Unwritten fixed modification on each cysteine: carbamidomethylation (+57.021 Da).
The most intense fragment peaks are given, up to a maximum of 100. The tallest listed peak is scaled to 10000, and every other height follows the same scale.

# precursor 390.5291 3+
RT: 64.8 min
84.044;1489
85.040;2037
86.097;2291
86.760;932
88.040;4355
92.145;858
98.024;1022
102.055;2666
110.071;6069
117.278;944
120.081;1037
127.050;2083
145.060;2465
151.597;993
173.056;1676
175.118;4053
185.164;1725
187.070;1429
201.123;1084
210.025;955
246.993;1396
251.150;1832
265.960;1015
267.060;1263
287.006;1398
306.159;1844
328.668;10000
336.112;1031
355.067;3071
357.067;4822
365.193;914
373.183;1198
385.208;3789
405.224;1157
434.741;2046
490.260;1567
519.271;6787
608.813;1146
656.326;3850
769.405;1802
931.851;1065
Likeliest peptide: DGEVLHNVMR
Confidence in the match: confident
Modified residues: none
Elemental formula: C48H80N16O16S
Share of listed intensity explained: 67%
Bond coverage: 8 of 9
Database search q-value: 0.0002
Observed mass: 1168.565 Da
Stretches of unproven order: D1-G2
Annotation: 175.118 [y1], 306.159 [y2], 405.224 [y3], 519.271 [y4], 656.326 [y5], 328.668 [y5^2+], 769.405 [y6], 385.208 [y6^2+], 434.741 [y7^2+], 173.056 [b2], 490.260 [y8-H2O^2+], 88.040 [a1], 145.060 [a2], 187.070 [int(GE)], 251.150 [int(LH)], 365.193 [int(LHN)], 84.044 [immonium E-H2O], 86.097 [immonium L/I], 102.055 [immonium E], 110.071 [immonium H]

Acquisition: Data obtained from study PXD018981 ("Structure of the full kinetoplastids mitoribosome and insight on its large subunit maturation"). Organisms in this study: Leishmania tarentolae and Trypanosoma cruzi cruzi. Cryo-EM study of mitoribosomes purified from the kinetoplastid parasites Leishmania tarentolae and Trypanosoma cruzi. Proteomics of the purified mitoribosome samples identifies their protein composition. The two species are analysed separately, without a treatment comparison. Digestion protease: trypsin. MS/MS acquired on Q Exactive.